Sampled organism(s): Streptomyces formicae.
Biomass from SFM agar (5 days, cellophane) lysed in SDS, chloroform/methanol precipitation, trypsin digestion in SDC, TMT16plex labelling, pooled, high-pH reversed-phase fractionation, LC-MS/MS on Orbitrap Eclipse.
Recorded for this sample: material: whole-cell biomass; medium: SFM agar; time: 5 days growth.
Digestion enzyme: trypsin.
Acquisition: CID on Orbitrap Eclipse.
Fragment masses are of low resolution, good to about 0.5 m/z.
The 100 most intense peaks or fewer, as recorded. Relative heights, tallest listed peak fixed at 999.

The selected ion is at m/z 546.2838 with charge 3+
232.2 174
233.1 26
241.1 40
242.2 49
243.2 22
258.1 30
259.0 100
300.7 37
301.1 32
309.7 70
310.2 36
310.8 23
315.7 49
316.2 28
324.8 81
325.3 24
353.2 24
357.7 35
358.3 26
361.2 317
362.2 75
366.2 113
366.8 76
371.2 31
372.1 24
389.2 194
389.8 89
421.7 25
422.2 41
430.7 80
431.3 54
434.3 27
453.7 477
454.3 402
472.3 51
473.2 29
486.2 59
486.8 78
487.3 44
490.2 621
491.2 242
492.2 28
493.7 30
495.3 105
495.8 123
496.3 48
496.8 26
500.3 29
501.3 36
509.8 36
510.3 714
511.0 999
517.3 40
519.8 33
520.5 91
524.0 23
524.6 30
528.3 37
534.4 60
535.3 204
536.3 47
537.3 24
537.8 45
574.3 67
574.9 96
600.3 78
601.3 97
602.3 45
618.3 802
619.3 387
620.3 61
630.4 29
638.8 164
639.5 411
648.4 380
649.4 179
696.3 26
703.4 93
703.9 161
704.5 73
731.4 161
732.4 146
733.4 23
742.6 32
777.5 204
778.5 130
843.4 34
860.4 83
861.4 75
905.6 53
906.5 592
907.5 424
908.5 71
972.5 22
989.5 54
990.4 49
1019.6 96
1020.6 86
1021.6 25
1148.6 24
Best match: [TMTpro]-ETIEELQEEGR (high)
Mods: a TMTpro tag on the N-terminus | Calculated mass: 1635.8276 Da | Mass error: +1.2 ppm | Share of listed intensity explained: 58% | Protein: Phosphoglycolate phosphatase protein (KY5_3000c, A0A291Q8Y1) | Organism: Streptomyces formicae
Ions assigned: 232.2 (y2), 309.7 (y5^2), 324.8 (b3^2), 361.2 (y3), 362.2 (y3 M+1), 366.2 (y6^2), 430.7 (y7^2), 434.3 (b1), 453.7 (b5^2), 472.3 (y4-H2O), 490.2 (y4), 491.2 (y4 M+1), 495.3 (y8^2), 510.3 (b6^2), 535.3 (b2), 536.3 (b2 M+1), 601.3 (y5-NH3), 618.3 (y5), 619.3 (y5 M+1), 638.8 (b8^2), 648.4 (b3), 649.4 (b3 M+1), 703.4 (b9^2), 731.4 (y6), 777.5 (b4), 778.5 (b4 M+1), 860.4 (y7), 906.5 (b5), 907.5 (b5 M+1), 989.5 (y8), 1019.6 (b6)